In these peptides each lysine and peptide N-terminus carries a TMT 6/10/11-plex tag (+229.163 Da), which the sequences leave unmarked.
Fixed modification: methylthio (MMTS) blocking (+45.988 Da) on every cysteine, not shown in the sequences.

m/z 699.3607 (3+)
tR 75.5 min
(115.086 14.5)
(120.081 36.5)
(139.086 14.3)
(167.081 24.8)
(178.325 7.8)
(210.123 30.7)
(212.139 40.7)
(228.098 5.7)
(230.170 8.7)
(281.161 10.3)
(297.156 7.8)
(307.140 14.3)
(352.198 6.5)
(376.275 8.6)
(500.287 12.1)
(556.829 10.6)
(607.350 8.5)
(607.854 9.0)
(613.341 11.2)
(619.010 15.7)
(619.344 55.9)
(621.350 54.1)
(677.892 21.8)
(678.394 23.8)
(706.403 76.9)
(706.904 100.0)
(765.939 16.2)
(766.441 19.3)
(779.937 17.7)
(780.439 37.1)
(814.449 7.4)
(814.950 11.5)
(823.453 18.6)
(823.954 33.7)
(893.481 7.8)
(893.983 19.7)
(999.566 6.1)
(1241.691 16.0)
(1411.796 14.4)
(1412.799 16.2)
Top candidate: LRLEEELELGFSAS(ph)PP (0.90) / LRLEEELELGFS(ph)ASPP (0.05)
Mods: phosphorylation on S14; Calculated monoisotopic mass: 2095.0441 Da; Share of listed intensity explained: 57%; Backbone bonds with an ion: 7 of 15; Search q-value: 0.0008; Species: Mus musculus
Fragment ions for the first candidate: 120.081 is imm. F, 230.170 is intact tag, 500.287 is b6^2, 556.829 is b7^2, 621.350 is b8^2, 677.892 is b9^2, 678.394 is b9^2 M+1, 706.403 is b10^2, 706.904 is b10^2 M+1, 779.937 is b11^2, 814.449 is b12-H2O^2, 814.950 is b12-H2O^2 M+1, 823.453 is b12^2, 823.954 is b12^2 M+1, 893.481 is b14-H3PO4^2, 999.566 is b6, 1241.691 is b8, 1411.796 is b10, 1412.799 is b10 M+1

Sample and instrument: The material is from Mus musculus. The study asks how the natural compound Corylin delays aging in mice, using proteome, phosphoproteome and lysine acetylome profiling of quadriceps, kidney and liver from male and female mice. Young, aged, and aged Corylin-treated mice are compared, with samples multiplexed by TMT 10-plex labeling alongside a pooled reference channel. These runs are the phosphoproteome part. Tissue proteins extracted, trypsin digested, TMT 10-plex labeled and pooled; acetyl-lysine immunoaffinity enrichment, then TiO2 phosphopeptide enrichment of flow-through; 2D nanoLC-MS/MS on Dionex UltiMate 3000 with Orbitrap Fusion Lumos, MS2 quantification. Digest: trypsin. MS/MS acquired on Orbitrap Fusion Lumos.